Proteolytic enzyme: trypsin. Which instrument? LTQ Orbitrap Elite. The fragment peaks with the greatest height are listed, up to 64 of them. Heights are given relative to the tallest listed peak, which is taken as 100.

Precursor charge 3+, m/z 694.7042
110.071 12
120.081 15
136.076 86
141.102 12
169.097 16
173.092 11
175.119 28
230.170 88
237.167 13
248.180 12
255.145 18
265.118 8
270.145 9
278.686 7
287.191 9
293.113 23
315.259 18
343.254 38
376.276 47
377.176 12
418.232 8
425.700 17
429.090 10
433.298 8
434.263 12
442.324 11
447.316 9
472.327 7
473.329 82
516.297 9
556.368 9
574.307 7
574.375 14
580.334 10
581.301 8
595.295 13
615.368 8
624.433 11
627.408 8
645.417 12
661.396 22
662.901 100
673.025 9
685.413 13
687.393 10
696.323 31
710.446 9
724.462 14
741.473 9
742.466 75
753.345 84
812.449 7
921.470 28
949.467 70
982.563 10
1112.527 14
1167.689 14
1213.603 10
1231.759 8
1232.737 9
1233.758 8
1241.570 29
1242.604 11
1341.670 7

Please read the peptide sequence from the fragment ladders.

Given a precursor m/z of 694.7042 and a charge of 3+, the neutral mass equals 2081.091 Da.

y series read C-terminus first; origin at water plus a proton (19.018):
y1 376.276: +357.258 = K(+229.16)
y2 473.329: +97.053 = P
y3 574.375: +101.046 = T
y4 645.417: +71.042 = A
y5 742.466: +97.049 = P
Step from the final y ion to the whole peptide (MH+): 1339.63 = an unresolved gap

Starting from a proton (1.007), the b series reads from the N-terminus:
b1 287.191: +286.184 = G with the terminal +229.16
b2 418.232: +131.041 = M
b3 581.301: +163.069 = Y
b4 696.323: +115.022 = D
b5 753.345: +57.022 = G
b7 949.467: +196.122 = maybe P + V; order not shown
b8 1112.527: +163.060 = Y
b9 1241.570: +129.043 = E

Across the two ladders, b 1241.570 to the complement of y 742.466: 99.07 = V

Combined: (tmt)-GMYDG<196.122>YEVPATPK(tmt). These steps give only the mass of each gap.

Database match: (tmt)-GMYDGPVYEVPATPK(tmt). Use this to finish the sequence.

- PV: calculated 196.121, observed 196.122
The whole peptide comes to 2081.091 Da, against 2081.091 measured.

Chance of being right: 0.99
Peak annotations: y1 = 376.276; y2 = 473.329; y2(2+) = 237.167; y3 = 574.375; y4 = 645.417; y5 = 742.466; b1 = 287.191; b2 = 418.232; b3 = 581.301; b4 = 696.323; b5 = 753.345; b7 = 949.467; b8 = 1112.527; b9 = 1241.570; y3-18 = 556.368; y3-18(2+) = 278.686; y4-18 = 627.408; y5-18 = 724.462; a7 = 921.470; PA-28 internal = 141.102; PA internal = 169.097; AT internal = 173.092; YE-28 internal = 265.118; PAT internal = 270.145; YE internal = 293.113; immonium Y = 136.076; cleaved tag = 230.170